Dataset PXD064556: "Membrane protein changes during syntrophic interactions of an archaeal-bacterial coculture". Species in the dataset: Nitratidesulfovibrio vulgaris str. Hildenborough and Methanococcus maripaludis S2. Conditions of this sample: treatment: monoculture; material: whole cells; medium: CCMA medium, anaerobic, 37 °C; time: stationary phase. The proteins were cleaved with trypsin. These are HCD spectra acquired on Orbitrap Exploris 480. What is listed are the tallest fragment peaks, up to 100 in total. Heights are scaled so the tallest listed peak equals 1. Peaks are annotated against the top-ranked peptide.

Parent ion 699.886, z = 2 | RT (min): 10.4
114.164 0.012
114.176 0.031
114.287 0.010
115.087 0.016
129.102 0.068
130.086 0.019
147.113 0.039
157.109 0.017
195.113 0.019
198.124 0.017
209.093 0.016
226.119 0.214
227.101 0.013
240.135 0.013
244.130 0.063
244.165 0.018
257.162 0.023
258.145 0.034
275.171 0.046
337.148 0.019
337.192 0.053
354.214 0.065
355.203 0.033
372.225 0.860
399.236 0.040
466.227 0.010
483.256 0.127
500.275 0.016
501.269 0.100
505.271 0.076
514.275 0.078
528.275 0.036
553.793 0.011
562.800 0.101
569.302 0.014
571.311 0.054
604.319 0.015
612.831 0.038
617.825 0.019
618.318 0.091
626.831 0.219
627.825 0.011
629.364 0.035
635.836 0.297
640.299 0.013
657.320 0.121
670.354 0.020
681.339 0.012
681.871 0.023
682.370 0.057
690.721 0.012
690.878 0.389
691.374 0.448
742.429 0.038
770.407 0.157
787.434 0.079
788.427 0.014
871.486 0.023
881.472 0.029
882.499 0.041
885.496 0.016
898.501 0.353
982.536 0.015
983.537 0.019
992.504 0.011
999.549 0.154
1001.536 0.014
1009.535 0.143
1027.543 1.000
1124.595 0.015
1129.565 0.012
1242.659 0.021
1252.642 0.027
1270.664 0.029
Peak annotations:
| m/z | ion |
|---|---|
| 147.113 | y1 +K |
| 275.171 | y2 +Q |
| 372.225 | y3 +P |
| 501.269 | y4 +E |
| 629.364 | y5 +K |
| 871.486 | y7 +EL |
| 1129.565 | y9 +EE |
| 1242.659 | y10 +I |
| 399.236 | b3 +RIE |
| 528.275 | b4 +E |
| 657.320 | b5 +E |
| 770.407 | b6 +L |
| 898.501 | b7 +K |
| 1027.543 | b8 +E |
| 514.275 | b8++ |
| 1124.595 | b9 +P |
| 562.800 | b9++ |
| 626.831 | b10++ +Q |
| 129.102 | y1-H2O |
| 130.086 | y1-NH3 |
| 257.162 | y2-H2O |
| 258.145 | y2-NH3 |
| 354.214 | y3-H2O |
| 483.256 | y4-H2O |
| 612.831 | y10-H2O++ |
| 640.299 | b5-NH3 |
| 881.472 | b7-NH3 |
| 1009.535 | b8-H2O |
| 505.271 | b8-H2O++ |
| 553.793 | b9-H2O++ |
| 617.825 | b10-H2O++ |
| 618.318 | b10-NH3++ |
| 999.549 | a8 |
| 690.878 | parent-H2O++ |
| 691.374 | parent-NH3++ |
| 198.124 | PQ-CO internal |
| 209.093 | EP-H2O internal |
| 226.119 | PQ internal |
| 227.101 | EP internal |
| 500.275 | EELK internal |
Suggested sequence: RIEEELKEPQK (near certain)
PTMs: none
Calculated monoisotopic mass: 1397.7514 Da
Explained intensity: 82%
Bond coverage: 10 of 10
Source protein: Conserved hypothetical archaeal protein (MMP0091, Q6M127)
Taxon: Methanococcus maripaludis